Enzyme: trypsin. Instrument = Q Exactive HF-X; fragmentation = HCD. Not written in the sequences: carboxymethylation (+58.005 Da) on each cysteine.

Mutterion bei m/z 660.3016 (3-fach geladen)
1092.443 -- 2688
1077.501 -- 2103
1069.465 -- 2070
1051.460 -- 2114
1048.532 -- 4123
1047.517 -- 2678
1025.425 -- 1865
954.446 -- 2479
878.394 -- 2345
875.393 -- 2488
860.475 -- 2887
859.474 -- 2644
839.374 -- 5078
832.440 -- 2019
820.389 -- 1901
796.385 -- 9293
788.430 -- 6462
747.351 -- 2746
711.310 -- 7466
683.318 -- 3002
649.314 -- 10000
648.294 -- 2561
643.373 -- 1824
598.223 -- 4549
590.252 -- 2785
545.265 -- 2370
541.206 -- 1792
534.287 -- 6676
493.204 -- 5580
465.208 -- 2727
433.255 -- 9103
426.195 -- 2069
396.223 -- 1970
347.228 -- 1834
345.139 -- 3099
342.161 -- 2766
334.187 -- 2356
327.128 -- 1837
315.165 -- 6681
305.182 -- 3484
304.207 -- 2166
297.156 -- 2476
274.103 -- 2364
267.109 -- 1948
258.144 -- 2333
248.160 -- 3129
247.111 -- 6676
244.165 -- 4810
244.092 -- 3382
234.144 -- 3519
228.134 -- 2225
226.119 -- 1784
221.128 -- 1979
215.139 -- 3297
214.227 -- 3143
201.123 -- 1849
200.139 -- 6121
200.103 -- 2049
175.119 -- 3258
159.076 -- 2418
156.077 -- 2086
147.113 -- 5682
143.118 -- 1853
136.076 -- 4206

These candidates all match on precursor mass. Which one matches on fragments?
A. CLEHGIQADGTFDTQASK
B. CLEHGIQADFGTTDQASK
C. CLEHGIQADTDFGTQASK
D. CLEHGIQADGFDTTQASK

Choose A, CLEHGIQADGTFDTQASK.

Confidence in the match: 0.99
Peak assignments: 147.113 is y1 | 234.144 is y2 | 305.182 is y3 | 534.287 is y5 | 649.314 is y6 | 796.385 is y7 | 954.446 is y9 | 1069.465 is y10 | 541.206 is b4 | 598.223 is b5 | 711.310 is b6 | 839.374 is b7 | 1025.425 is b9 | 1051.460 is y10-H2O | 247.111 is a2 | 683.318 is a6 | 244.092 is int ADG | 274.103 is int DGT | 327.128 is int DTQ-H2O | 345.139 is int DTQ